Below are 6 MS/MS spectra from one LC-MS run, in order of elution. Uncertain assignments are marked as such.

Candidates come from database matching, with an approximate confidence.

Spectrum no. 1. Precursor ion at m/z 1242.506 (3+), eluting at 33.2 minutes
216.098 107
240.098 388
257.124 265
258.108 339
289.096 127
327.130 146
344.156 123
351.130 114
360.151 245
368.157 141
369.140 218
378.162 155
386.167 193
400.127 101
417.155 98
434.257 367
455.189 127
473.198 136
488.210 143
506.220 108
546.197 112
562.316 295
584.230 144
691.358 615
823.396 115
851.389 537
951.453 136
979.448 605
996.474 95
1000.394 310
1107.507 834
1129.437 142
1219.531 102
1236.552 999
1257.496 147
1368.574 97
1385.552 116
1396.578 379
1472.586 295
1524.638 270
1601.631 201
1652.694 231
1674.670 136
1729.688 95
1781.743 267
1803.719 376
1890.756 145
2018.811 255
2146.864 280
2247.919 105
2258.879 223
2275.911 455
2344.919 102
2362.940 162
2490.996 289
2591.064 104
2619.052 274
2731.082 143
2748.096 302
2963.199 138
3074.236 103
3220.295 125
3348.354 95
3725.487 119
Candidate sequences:
1. [+304.2071]-EQEC[+57.0215]QQEC[+57.0215]QQESQQESQQESQQEQQGSS with a sodium ion in place of a proton (+21.982 Da) (unlocalised): 90%
Taxon: Rattus norvegicus
Peak identities: 216.098 (internal SQ) | 240.098 (internal QE-H2O) | 257.124 (internal QQ) | 258.108 (internal QE) | 289.096 (internal C[+57.0215]Q) | 344.156 (internal SQQ) | 360.151 (y4-H2O) | 368.157 (internal QQE-H2O) | 378.162 (y4) | 386.167 (internal QQE) | 417.155 (internal C[+57.0215]QQ) | 434.257 (b1) | 473.198 (internal SQQE) | 488.210 (y5-H2O) | 506.220 (y5) | 546.197 (internal QEC[+57.0215]Q) | 562.316 (b2) | 691.358 (b3) | 823.396 (a4) | 851.389 (b4) | 951.453 (a5) | 979.448 (b5) | 1107.507 (b6) | 1219.531 (b7-NH3) | 1236.552 (b7) | 1396.578 (b8) | 1524.638 (b9) | 1652.694 (b10) | 1803.719 (b11) | 1890.756 (b12) | 2018.811 (b13) | 2146.864 (b14) | 2247.919 (a15) | 2258.879 (b15-NH3) | 2275.911 (b15) | 2344.919 (b16-H2O) | 2362.940 (b16) | 2490.996 (b17) | 2591.064 (a18) | 2619.052 (b18) | 2731.082 (b19-NH3) | 2748.096 (b19) | 2963.199 (b21) | 3074.236 (b22-NH3) | 3220.295 (b23) | 3348.354 (b24) | 3725.487 (parent)

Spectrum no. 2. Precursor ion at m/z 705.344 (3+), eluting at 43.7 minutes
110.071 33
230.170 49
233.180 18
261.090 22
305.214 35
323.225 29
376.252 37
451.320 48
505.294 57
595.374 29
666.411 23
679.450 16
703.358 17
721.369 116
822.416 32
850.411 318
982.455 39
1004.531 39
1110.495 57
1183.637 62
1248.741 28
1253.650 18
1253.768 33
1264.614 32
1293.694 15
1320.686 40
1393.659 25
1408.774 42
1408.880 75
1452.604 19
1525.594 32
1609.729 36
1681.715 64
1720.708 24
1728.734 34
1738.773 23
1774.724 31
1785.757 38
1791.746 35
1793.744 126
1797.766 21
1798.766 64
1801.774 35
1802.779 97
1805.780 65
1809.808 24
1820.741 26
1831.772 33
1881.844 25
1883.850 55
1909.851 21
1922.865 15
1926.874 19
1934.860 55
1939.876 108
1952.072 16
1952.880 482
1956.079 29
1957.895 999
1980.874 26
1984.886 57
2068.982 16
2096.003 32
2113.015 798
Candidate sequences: no confident match

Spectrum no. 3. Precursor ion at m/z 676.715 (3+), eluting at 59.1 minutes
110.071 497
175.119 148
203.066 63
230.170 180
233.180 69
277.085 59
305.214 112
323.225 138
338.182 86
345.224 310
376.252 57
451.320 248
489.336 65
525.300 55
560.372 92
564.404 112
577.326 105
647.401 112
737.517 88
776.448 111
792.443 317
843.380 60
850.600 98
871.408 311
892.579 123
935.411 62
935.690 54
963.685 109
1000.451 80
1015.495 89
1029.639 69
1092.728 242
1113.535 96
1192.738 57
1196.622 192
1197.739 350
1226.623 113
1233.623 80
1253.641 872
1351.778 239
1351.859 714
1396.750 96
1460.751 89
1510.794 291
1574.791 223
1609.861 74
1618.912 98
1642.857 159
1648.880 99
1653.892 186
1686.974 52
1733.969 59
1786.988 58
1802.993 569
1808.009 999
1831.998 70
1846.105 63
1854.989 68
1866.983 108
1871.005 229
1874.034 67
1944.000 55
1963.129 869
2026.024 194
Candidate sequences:
1. [+304.2071]-K[+304.2071]IIEPM[+15.9949]AC[+57.0215]DGLR picked at isotope +1: 60%
2. other: 40%
Peak identities: 175.119 (y1) | 305.214 (intact tag) | 345.224 (y3) | 737.517 (b1) | 850.600 (b2) | 871.408 (y8-CH4SO) | 935.411 (y8) | 935.690 (a3) | 963.685 (b3) | 1000.451 (y9-CH4SO) | 1092.728 (b4) | 1113.535 (y10-CH4SO) | 1226.623 (y11-CH4SO) | 1618.912 (b9-CH4SO)

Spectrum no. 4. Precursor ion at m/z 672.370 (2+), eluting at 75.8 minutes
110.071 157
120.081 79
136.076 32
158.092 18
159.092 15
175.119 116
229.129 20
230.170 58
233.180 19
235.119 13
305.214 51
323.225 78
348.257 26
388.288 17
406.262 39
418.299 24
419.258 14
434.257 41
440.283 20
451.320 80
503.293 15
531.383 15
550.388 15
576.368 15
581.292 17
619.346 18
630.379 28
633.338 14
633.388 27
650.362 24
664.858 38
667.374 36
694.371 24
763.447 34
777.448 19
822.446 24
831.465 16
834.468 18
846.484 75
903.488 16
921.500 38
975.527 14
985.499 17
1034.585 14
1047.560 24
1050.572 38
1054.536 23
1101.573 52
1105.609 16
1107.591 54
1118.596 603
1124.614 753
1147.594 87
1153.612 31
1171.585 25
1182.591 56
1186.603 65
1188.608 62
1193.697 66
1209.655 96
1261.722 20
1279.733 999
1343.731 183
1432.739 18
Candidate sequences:
1. [+304.2071]-EM[+15.9949]LFGSLAR: 90%
Explained intensity: 19%
Taxon: Rattus norvegicus
Peak identities: 120.081 (imm. F) | 158.092 (y1-NH3) | 175.119 (y1) | 229.129 (y2-NH3) | 305.214 (intact tag) | 406.262 (a1) | 434.257 (b1) | 503.293 (y5) | 581.292 (b2) | 630.379 (b3-CH4SO) | 633.338 (y6-NH3) | 650.362 (y6) | 694.371 (b3) | 763.447 (y7) | 777.448 (b4-CH4SO) | 834.468 (b5-CH4SO) | 846.484 (y8-CH4SO) | 921.500 (b6-CH4SO) | 985.499 (b6) | 1034.585 (b7-CH4SO) | 1343.731 (parent)

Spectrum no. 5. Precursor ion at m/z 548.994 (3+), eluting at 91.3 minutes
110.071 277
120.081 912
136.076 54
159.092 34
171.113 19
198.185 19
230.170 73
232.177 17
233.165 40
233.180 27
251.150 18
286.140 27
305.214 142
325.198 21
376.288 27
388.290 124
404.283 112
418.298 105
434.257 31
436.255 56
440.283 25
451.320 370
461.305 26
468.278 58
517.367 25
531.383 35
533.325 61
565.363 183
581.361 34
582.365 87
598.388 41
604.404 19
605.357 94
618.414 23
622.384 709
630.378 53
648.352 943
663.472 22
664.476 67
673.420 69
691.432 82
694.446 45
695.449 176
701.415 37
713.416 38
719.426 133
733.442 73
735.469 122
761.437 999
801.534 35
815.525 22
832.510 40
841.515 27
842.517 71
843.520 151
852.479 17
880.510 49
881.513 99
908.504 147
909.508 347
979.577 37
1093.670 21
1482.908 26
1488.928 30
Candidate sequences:
1. [+304.2071]-VEDLFIGNK[+304.2071] picked at isotope +2: 99%
Explained intensity: 68%
Taxon: Rattus norvegicus
Peak identities: 120.081 (imm. F) | 171.113 (internal IG) | 305.214 (intact tag) | 376.288 (a1) | 404.283 (b1) | 451.320 (y1) | 533.325 (b2) | 565.363 (y2) | 605.357 (y3-NH3) | 622.384 (y3) | 648.352 (b3) | 733.442 (a4) | 735.469 (y4) | 761.437 (b4) | 880.510 (a5) | 881.513 (a5 M+1) | 908.504 (b5) | 909.508 (b5 M+1)

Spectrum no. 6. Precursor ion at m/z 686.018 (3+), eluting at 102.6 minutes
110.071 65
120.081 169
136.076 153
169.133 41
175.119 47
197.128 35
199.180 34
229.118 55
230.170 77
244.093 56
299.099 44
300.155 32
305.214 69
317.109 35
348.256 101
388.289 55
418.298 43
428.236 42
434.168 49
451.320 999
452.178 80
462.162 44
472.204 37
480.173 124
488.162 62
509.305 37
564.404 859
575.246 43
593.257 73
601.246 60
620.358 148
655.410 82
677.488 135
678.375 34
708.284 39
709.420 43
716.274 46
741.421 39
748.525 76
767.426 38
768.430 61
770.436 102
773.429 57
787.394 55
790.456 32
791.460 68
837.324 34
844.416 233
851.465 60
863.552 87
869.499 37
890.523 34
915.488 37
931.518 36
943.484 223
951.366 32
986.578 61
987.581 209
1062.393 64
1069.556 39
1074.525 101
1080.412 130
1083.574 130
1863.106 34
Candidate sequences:
1. DGSGYIDENELDALLK[+304.2071]: 99%
Explained intensity: 54%
Taxon: Rattus norvegicus
Peak identities: 136.076 (imm. Y) | 229.118 (internal ID) | 244.093 (internal EN) | 299.099 (b4-H2O) | 300.155 (internal LDA) | 305.214 (intact tag) | 317.109 (b4) | 451.320 (y1) | 452.178 (a5) | 462.162 (b5-H2O) | 472.204 (internal IDEN) | 480.173 (b5) | 488.162 (internal DENE) | 564.404 (y2) | 575.246 (b6-H2O) | 593.257 (b6) | 677.488 (y3) | 708.284 (b7) | 748.525 (y4) | 837.324 (b8) | 863.552 (y5) | 951.366 (b9) | 1062.393 (b10-H2O) | 1080.412 (b10)

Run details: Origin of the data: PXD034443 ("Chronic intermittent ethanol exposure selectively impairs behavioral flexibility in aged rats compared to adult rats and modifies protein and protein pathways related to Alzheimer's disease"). The sample comes from Rattus norvegicus. Sample conditions: material: hippocampus; time: young adult (8 weeks old at start); tmt mix: ethanol gavage and water gavage rats; fraction: 8. The enzyme used for digestion was trypsin. Spectra were acquired on Q Exactive HF.